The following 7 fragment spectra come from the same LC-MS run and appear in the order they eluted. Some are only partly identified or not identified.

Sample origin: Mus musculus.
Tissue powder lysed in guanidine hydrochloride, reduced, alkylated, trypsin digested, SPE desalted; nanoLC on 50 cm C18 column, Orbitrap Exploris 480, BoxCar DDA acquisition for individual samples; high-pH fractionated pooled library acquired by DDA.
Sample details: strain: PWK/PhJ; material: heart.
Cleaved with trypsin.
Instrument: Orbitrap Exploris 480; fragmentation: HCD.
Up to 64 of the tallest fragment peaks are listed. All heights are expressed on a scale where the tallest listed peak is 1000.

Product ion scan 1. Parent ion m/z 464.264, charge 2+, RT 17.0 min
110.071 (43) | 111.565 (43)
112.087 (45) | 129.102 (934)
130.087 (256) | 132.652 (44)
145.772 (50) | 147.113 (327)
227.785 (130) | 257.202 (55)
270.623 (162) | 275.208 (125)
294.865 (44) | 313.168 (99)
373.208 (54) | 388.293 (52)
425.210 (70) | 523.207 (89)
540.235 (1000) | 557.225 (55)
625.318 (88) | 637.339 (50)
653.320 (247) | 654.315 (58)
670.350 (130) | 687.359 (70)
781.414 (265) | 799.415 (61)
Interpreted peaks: [(147.113, "y1"), (275.208, "y2"), (388.293, "y3"), (425.210, "b3"), (540.235, "b4"), (270.623, "b4++"), (653.320, "b5"), (781.414, "b6"), (129.102, "y1-H2O"), (130.087, "y1-NH3"), (523.207, "b4-NH3"), (110.071, "immonium H"), (112.087, "immonium R-NH3")]
Interpretation: RMHDIKK
Match probability: 95%
Mods: none; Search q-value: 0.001; Source protein: NADH dehydrogenase [ubiquinone] iron-sulfur protein 5 (Ndufs5, Q99LY9)

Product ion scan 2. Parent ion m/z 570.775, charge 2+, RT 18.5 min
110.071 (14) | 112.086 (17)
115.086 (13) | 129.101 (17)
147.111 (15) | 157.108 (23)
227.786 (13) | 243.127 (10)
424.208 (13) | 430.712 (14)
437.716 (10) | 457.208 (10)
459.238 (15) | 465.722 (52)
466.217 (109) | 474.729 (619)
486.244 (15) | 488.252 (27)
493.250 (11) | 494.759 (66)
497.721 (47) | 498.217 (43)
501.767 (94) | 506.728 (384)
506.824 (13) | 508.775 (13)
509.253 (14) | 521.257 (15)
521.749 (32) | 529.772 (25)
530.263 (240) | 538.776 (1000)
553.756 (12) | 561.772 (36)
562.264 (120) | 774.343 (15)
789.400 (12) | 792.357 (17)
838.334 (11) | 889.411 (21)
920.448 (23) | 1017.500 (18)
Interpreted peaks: [(147.111, "y1"), (838.334, "b7"), (497.721, "b8++"), (129.101, "y1-H2O"), (789.400, "y7-CH4SO"), (920.448, "y8-CH4SO"), (774.343, "b7-CH4SO"), (538.776, "parent-CH4SO++"), (561.772, "parent-H2O++"), (562.264, "parent-NH3++"), (112.086, "immonium R-NH3")]
Interpretation: RMMM[Oxidation]QSGRK
Match probability: 45%
Runners-up: RMM[Oxidation]MQSGRK, 30%; RM[Oxidation]MMQSGRK, 15%
The fragments leave the site open.

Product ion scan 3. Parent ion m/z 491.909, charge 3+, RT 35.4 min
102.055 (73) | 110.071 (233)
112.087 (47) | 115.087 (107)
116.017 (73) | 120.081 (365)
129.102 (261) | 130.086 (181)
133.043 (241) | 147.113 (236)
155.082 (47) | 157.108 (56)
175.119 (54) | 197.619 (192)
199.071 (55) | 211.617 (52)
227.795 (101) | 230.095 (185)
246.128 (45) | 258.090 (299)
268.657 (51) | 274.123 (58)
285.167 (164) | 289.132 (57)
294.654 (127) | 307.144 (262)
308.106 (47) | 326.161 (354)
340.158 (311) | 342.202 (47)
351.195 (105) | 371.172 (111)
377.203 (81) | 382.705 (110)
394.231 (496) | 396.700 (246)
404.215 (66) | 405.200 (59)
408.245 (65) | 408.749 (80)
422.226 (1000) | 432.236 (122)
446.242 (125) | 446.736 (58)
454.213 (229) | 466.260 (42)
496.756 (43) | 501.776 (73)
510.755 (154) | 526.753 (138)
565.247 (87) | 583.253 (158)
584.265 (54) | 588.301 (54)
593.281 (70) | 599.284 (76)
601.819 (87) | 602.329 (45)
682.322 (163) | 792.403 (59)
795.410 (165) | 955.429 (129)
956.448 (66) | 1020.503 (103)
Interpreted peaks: [(147.113, "y1"), (307.144, "y2"), (454.213, "y3"), (583.253, "y4"), (682.322, "y5"), (795.410, "y6"), (955.429, "y7"), (526.753, "y8++"), (285.167, "b2"), (422.226, "b3"), (211.617, "b3++"), (340.158, "b5++"), (396.700, "b6++"), (1020.503, "b8"), (510.755, "b8++"), (129.102, "y1-H2O"), (130.086, "y1-NH3"), (289.132, "y2-H2O"), (565.247, "y4-H2O"), (404.215, "b3-H2O"), (405.200, "b3-NH3"), (394.231, "a3"), (230.095, "int PC[Carbamidomethyl]-CO"), (246.128, "int C[Carbamidomethyl]L-CO"), (258.090, "int PC[Carbamidomethyl]"), (274.123, "int C[Carbamidomethyl]L"), (308.106, "int FC[Carbamidomethyl]"), (342.202, "int LVE"), (371.172, "int PC[Carbamidomethyl]L"), (599.284, "int PC[Carbamidomethyl]LVE"), (102.055, "immonium E"), (110.071, "immonium H"), (112.087, "immonium R-NH3"), (120.081, "immonium F"), (133.043, "immonium C(cam)")]
Interpretation: RQHPC[Carbamidomethyl]LVEFC[Carbamidomethyl]K
Match probability: 99%
Mods: carbamidomethylation on C5 and carbamidomethylation on C10; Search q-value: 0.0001; Source protein: Ryanodine receptor 2 (Ryr2, E9Q401)

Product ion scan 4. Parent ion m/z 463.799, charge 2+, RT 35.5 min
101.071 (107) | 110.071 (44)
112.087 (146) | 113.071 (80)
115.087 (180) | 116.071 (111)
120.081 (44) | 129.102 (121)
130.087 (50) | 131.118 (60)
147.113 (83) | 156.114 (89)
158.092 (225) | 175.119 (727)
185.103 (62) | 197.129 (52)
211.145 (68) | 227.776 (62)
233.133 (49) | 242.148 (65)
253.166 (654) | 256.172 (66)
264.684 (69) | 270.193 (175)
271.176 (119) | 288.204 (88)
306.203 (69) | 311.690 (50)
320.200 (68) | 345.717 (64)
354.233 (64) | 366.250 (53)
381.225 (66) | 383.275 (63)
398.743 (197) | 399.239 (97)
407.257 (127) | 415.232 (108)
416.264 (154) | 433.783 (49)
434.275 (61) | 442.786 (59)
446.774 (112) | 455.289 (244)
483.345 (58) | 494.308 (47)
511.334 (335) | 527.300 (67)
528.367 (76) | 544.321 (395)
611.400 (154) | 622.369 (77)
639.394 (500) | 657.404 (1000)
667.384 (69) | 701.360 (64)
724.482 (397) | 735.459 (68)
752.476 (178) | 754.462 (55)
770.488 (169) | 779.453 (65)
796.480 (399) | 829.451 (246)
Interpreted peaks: [(175.119, "y1"), (288.204, "y2"), (416.264, "y3"), (544.321, "y4"), (657.404, "y5"), (407.257, "y6++"), (270.193, "b2"), (383.275, "b3"), (511.334, "b4"), (256.172, "b4++"), (639.394, "b5"), (320.200, "b5++"), (752.476, "b6"), (158.092, "y1-NH3"), (271.176, "y2-NH3"), (399.239, "y3-NH3"), (527.300, "y4-NH3"), (796.480, "y6-NH3"), (398.743, "y6-NH3++"), (253.166, "b2-NH3"), (366.250, "b3-NH3"), (494.308, "b4-NH3"), (622.369, "b5-NH3"), (311.690, "b5-NH3++"), (735.459, "b6-NH3"), (611.400, "a5"), (724.482, "a6"), (455.289, "parent-NH3++"), (242.148, "int LQ"), (101.071, "immonium Q"), (112.087, "immonium R-NH3")]
Interpretation: LRLQQLR
Match probability: 99%
Mods: none; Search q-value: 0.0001; Source protein: NADH dehydrogenase [ubiquinone] 1 beta subcomplex subunit 6 (Ndufb6, Q3UIU2)

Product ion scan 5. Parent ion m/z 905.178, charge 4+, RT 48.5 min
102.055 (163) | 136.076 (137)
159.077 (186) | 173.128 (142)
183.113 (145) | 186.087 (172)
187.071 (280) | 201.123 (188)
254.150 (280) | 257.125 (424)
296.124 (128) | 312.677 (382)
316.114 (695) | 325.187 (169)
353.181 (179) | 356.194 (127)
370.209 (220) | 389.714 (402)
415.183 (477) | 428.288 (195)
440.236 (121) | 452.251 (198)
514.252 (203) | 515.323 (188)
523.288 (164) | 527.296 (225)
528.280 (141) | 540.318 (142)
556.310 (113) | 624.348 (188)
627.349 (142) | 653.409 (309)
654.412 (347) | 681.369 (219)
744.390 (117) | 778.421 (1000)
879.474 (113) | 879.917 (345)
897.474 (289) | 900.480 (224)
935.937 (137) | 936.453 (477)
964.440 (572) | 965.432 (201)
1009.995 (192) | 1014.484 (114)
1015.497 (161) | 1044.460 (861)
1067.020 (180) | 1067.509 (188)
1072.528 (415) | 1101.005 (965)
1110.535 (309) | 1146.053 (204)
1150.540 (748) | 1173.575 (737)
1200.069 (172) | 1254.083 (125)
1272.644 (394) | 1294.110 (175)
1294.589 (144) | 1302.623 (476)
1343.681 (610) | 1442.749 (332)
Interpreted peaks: [(527.296, "y5"), (624.348, "y6"), (312.677, "y6++"), (681.369, "y7"), (778.421, "y8"), (389.714, "y8++"), (879.474, "y9"), (440.236, "y9++"), (879.917, "y16++"), (936.453, "y17++"), (1009.995, "y18++"), (1067.020, "y19++"), (1110.535, "y20++"), (1146.053, "y21++"), (1254.083, "y23++"), (1302.623, "y24++"), (201.123, "b2"), (556.310, "b6"), (627.349, "b7"), (1014.484, "b11"), (1294.110, "y24-NH3++"), (183.113, "b2-H2O"), (254.150, "b3-H2O"), (173.128, "a2"), (257.125, "int NAA"), (353.181, "int TPGP"), (356.194, "int AVNA"), (102.055, "immonium E"), (136.076, "immonium Y")]
Interpretation: VTAVNAAGNSEPSEASNFISC[Carbamidomethyl]REPSYTPGPPSAPR
Match probability: 90%
Mods: carbamidomethylation on C21; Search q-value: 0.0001; Source protein: Titin (Ttn, A2ASS6)

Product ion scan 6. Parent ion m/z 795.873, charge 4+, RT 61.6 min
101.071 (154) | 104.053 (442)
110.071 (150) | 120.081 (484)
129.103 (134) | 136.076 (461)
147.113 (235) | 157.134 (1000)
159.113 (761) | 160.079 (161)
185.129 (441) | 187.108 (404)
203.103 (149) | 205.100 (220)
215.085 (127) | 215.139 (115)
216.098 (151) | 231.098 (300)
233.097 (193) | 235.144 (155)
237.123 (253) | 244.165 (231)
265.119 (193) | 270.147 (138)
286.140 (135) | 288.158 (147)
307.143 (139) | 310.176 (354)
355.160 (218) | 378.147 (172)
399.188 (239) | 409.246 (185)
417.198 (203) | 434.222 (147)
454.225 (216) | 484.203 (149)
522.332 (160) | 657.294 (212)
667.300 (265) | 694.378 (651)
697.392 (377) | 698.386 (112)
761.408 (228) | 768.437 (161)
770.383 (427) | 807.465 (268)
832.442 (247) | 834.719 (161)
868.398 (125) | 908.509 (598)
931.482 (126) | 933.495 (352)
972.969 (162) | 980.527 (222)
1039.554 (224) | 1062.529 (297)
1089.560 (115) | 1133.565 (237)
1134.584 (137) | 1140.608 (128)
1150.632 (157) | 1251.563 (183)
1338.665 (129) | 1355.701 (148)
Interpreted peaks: [(147.113, "y1"), (307.143, "y2"), (761.408, "y6"), (832.442, "y7"), (933.495, "y8"), (1062.529, "y9"), (1133.565, "y10"), (972.969, "y18++"), (1251.563, "y22++"), (834.719, "y22+++"), (185.129, "b2"), (129.103, "y1-H2O"), (157.134, "a2"), (101.071, "immonium Q"), (104.053, "immonium M"), (110.071, "immonium H"), (120.081, "immonium F"), (136.076, "immonium Y")]
Interpretation: AIMTYVSC[Carbamidomethyl]FYHAFAGAEQAETAANRIC[Carbamidomethyl]K
Match probability: 90%
Mods: carbamidomethylation on C8 and carbamidomethylation on C27; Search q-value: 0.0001

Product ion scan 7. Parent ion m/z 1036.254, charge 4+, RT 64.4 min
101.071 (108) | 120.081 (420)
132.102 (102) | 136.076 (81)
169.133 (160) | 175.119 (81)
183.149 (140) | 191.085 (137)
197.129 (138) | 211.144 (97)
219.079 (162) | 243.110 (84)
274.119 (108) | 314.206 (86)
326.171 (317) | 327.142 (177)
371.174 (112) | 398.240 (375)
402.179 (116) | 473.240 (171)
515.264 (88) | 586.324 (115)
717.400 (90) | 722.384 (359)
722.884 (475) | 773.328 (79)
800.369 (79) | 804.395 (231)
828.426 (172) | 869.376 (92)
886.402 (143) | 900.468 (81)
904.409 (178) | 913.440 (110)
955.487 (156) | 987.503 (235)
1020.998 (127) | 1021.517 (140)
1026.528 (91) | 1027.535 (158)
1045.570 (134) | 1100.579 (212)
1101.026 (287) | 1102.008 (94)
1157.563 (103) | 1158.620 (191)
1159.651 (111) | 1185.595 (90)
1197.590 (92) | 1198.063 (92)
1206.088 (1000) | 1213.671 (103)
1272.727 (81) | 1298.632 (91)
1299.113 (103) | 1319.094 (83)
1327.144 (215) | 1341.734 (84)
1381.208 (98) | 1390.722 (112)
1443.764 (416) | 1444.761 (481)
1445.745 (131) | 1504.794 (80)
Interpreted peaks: [(398.240, "y4"), (900.468, "y8"), (987.503, "y9"), (1100.579, "y10"), (1213.671, "y11"), (1341.734, "y12"), (1504.794, "y13"), (955.487, "y16++"), (1020.998, "y17++"), (1101.026, "y18++"), (1157.563, "y19++"), (1206.088, "y20++"), (804.395, "y20+++"), (1298.632, "y22++"), (1327.144, "y23++"), (219.079, "b2"), (904.409, "b8"), (1197.590, "y20-NH3++"), (886.402, "b8-H2O"), (191.085, "a2"), (169.133, "int PV-CO"), (183.149, "int LP-CO"), (197.129, "int PV"), (211.144, "int LP"), (243.110, "int NQ"), (314.206, "int ILS"), (326.171, "int PVE"), (371.174, "int PLC[Carbamidomethyl]"), (473.240, "int PVEF"), (586.324, "int PVEFL"), (101.071, "immonium Q"), (120.081, "immonium F"), (136.076, "immonium Y")]
Interpretation: SMIDNETLPVEFLGGQPLC[Carbamidomethyl]MNQYYQILSSC[Carbamidomethyl]RVPGPK
Match probability: 90%
Mods: carbamidomethylation on C19 and carbamidomethylation on C30; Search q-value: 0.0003; Source protein: Carnitine O-acetyltransferase (Crat, P47934)